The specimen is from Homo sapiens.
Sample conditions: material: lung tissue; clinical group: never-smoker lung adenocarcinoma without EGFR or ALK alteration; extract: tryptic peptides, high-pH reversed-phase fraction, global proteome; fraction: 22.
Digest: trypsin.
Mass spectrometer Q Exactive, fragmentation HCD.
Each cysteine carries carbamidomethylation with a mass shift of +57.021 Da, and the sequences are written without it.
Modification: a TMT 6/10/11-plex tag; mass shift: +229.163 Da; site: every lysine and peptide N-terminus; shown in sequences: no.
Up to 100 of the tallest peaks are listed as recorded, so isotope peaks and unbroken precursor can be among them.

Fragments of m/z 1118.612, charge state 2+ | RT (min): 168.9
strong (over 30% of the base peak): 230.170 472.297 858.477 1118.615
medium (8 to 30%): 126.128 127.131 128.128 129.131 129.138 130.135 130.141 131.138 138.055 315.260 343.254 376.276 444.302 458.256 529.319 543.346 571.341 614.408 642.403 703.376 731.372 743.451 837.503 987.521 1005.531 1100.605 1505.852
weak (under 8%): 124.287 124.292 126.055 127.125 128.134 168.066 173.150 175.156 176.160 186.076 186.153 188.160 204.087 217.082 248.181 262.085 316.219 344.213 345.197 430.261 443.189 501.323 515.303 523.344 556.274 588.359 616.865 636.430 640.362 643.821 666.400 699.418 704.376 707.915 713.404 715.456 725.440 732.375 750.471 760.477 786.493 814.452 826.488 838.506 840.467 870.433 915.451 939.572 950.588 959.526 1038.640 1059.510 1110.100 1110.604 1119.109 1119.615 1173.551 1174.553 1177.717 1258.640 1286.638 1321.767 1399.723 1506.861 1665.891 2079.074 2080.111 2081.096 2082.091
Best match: NNLCPSGSNIISNLFK
How sure: 99%
Modifications: only the fixed ones
Molecular formula: C92[13C]8H164N24[15N]2O29S
Matched intensity: 55%
Cleavages seen: 13 of 15
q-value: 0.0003
Protein: CD81 antigen (CD81, P60033)
Location: 172-187
Protein's organism: Homo sapiens
Peak labels:
ion	m/z
y1 +K	376.276
y2 +F	523.344
y3 +L	636.430
y4 +N	750.471
y5 +S	837.503
y6 +I	950.588
y8 +NI	1177.717
y10 +GS	1321.767
y12 +PS	1505.852
y13 +C	1665.891
b1 +N	344.213
b2 +N	458.256
b3 +L	571.341
b4 +C	731.372
b6 +PS	915.451
b8 +GS	1059.510
b9 +N	1173.551
b10 +I	1286.638
b11 +I	1399.723
a1	316.219
a2	430.261
a3	543.346
a4	703.376
a10	1258.640
p-17^2	1110.100
p^2	1118.615
int. PSGSN	443.189
int. PSGSNI	556.274
cleaved tag	230.170
tag reporter	126.128
tag reporter	127.125
tag reporter	127.131
tag reporter	128.128
tag reporter	128.134
tag reporter	129.131
tag reporter	129.138
tag reporter	130.135
tag reporter	130.141
tag reporter	131.138
a4 M+1	704.376
b4 M+1	732.375
y5 M+1	838.506
p-17^2 M+1	1110.604
p^2 M+1	1119.109
p^2 M+2	1119.615
b9 M+1	1174.553
y12 M+1	1506.861